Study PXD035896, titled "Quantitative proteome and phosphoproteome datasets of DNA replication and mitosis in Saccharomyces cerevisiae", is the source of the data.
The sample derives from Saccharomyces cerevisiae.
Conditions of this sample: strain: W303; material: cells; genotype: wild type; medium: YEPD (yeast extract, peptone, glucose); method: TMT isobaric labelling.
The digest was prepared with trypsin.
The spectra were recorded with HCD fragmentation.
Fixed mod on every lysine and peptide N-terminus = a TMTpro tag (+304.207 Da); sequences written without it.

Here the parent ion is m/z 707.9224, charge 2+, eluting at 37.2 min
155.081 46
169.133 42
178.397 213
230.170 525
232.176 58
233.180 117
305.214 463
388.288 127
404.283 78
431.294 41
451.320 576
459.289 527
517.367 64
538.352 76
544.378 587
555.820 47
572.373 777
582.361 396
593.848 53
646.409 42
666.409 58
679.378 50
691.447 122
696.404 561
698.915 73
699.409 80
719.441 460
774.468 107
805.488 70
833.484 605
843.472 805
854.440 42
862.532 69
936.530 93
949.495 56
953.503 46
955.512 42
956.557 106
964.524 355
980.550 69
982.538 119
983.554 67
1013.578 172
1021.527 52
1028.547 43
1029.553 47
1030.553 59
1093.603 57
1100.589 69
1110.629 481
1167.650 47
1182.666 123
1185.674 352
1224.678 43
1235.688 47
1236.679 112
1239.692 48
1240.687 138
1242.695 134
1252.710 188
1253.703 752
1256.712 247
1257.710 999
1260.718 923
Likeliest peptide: PGIFNMK - very high, 99%
Formula: C53[13C]14H109N11[15N]4O15S | Calculated monoisotopic mass: 1413.8299 Da | Error: +0.2 ppm | Share of listed intensity explained: 49% | Cleavages seen: 6 of 6 | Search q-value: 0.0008 | Protein: Acyl-CoA-binding protein (ACB1, P31787) | Location: 45-51 | Taxon: Saccharomyces cerevisiae | Residues whose order the peaks leave open: none
Matched peaks: 843.47 y4, 572.37 b3, 833.48 b5, 544.38 a3, 451.32 y1, 696.40 y3, 459.29 b2, 305.21 cleaved tag, 719.44 b4, 582.36 y2, 964.52 b6, 1013.58 y6, 691.45 a4, 956.56 y5, 936.53 a6, 699.41 precursor-NH3++, 698.92 precursor-H2O++, 805.49 a5, 679.38 y3-NH3, 431.29 a2